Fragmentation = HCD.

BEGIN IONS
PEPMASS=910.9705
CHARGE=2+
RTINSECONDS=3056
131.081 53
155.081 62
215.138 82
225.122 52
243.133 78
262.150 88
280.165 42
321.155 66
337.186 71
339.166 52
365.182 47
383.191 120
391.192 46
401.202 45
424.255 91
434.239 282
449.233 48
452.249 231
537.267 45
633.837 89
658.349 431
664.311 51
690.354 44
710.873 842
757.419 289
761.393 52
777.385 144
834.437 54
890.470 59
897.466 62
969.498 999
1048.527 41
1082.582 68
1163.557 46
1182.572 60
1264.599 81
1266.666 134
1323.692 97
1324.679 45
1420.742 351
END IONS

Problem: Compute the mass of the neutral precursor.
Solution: (m/z − 1.00728) × 2 = 1819.926 Da.

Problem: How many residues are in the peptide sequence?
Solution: Its length is 18 residues.

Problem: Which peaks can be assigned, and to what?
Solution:
155.081 int(PG)
215.138 a2+
225.122 b2-H2O+
243.133 b2+
262.150 y2+
339.166 int(PGPS)
383.191 b4-H2O+
391.192 y3+
401.202 b4+
452.249 int(PGPSL)
537.267 b6-H2O+
633.837 y12++
658.349 y6+
710.873 y14++
757.419 y7+
761.393 y15++
834.437 b9-H2O+
969.498 y9+
1082.582 y10+
1266.666 y12+
1323.692 y13+
1420.742 y14+

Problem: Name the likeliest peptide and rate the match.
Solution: ELGTPGPSLPDVPGIESR [99%]

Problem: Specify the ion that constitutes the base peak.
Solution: The peak at m/z 969.498 is y9+: the last 9 residues (PDVPGIESR), charge 1+.

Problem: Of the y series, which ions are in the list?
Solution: y2, y3, y6, y7, y9, y10, y12, y13, y14 and y15.

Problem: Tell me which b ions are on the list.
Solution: b2 and b4.